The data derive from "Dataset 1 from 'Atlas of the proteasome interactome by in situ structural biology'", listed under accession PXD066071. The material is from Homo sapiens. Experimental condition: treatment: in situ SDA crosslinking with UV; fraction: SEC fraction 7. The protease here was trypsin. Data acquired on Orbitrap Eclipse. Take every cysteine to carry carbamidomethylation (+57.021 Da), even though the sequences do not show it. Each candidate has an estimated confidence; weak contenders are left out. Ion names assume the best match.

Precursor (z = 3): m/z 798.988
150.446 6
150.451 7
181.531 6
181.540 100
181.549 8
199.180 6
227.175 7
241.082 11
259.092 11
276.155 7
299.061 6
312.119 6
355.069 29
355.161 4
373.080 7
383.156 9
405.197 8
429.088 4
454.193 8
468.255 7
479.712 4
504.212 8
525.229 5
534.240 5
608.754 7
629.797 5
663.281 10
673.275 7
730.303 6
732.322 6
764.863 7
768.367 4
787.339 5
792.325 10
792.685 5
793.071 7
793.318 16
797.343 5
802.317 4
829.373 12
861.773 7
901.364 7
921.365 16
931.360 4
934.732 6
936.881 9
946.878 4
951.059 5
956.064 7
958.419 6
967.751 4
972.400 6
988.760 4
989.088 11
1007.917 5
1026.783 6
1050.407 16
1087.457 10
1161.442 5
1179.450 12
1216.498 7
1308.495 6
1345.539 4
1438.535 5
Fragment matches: 276.155 -> y_2 +EK, 405.197 -> y_3 +E, 534.240 -> y_4 +E, 663.281 -> y_5 +E, 792.325 -> y_6 +E, 921.365 -> y_7 +E, 1050.407 -> y_8 +E, 1179.450 -> y_9 +E, 1308.495 -> y_10 +E, 504.212 -> b_4, 730.303 -> b_6 +PE, 829.373 -> b_7 +V, 958.419 -> b_8 +E, 479.712 -> b_8(2+), 1087.457 -> b_9 +E, 1216.498 -> b_10 +E, 608.754 -> b_10(2+), 1345.539 -> b_11 +E, 673.275 -> b_11(2+), 802.317 -> b_13(2+) +EE, 931.360 -> b_15(2+) +EE, 1161.442 -> y_9-H2O, 793.318 -> parent-NH3(3+)
ID: MKDEPEVEEEEEEEEEEEK (prob. 0.99)
Modifications: none; Formula: C96H147N21O48S; Monoisotopic mass: 2393.9428 Da; Matched intensity: 34%; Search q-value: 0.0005; Precursor neutral mass: 2393.942 Da